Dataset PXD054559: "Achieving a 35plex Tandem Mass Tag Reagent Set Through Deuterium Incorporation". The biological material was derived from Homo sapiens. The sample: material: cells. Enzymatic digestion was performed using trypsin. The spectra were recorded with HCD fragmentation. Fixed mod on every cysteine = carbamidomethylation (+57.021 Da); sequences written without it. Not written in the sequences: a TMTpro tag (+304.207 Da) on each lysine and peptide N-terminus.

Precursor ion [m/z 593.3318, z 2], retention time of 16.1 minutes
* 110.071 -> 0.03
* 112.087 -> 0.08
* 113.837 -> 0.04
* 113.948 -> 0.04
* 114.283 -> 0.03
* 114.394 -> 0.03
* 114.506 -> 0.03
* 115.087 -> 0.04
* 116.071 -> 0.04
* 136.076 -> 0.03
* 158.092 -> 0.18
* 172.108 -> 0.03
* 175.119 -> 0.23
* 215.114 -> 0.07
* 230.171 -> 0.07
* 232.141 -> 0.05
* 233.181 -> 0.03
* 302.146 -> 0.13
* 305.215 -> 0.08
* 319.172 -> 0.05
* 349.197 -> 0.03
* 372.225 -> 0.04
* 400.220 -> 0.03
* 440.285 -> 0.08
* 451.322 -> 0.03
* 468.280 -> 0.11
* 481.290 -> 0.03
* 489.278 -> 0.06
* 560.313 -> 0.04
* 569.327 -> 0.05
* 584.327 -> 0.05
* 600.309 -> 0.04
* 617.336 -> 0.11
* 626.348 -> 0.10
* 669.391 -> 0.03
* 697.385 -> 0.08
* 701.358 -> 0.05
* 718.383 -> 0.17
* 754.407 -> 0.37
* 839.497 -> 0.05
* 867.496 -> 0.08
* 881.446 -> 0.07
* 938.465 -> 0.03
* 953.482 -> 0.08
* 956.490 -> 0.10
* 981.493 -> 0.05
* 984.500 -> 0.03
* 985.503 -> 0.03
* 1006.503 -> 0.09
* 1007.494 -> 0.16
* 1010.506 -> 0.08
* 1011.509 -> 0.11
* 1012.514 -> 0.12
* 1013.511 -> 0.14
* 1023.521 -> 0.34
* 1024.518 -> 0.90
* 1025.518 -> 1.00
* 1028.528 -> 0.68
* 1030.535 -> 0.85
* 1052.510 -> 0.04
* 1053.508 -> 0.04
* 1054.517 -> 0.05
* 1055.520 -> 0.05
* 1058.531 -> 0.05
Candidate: YTGAGLSGR (firm)
Mods: only the fixed ones | Chemical formula: C45[13C]7H85N13[15N]2O16 | Precursor mass error: +1.4 ppm | Intensity explained: 30% | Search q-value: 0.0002 | Species: Homo sapiens
Ions assigned:
175.119,y1 +R
232.141,y2 +G
319.172,y3 +S
489.278,y5 +GL
560.313,y6 +A
617.336,y7 +G
718.383,y8 +T
468.280,b1 +Y
569.327,b2 +T
626.348,b3 +G
697.385,b4 +A
754.407,b5 +G
867.496,b6 +L
158.092,y1-NH3
215.114,y2-NH3
302.146,y3-NH3
600.309,y7-NH3
701.358,y8-NH3
440.285,a1
669.391,a4
839.497,a6
584.327,precursor-H2O^2+
112.087,immonium R-NH3
136.076,immonium Y
305.215,tag ion